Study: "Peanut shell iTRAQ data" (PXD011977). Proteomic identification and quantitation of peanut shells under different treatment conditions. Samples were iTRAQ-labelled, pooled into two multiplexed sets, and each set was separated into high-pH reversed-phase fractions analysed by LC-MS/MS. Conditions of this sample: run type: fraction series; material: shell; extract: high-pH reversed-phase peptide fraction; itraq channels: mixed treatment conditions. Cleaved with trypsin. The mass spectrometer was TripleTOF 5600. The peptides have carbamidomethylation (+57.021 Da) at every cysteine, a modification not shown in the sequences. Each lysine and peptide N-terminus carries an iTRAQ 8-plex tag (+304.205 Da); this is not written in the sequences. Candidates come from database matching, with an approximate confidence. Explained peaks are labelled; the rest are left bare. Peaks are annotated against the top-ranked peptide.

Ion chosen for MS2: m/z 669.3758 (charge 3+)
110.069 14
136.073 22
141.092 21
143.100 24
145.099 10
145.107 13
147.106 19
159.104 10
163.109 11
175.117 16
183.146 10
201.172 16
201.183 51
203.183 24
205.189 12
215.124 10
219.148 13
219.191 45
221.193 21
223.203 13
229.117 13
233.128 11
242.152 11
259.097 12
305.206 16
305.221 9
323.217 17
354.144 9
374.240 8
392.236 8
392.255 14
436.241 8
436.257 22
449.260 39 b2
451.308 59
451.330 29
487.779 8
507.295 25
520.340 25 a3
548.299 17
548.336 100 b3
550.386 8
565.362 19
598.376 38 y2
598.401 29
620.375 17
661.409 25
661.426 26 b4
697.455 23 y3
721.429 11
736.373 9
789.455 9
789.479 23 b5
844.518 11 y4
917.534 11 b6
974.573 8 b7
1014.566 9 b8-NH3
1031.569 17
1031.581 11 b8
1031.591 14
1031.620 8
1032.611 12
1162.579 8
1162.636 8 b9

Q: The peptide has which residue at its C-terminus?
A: Lysine (K).

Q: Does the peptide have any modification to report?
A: No modification to report.

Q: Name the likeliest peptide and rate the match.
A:
  SGVLQQGGMFVFK [secure]

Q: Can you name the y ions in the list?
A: y2, y3 and y4.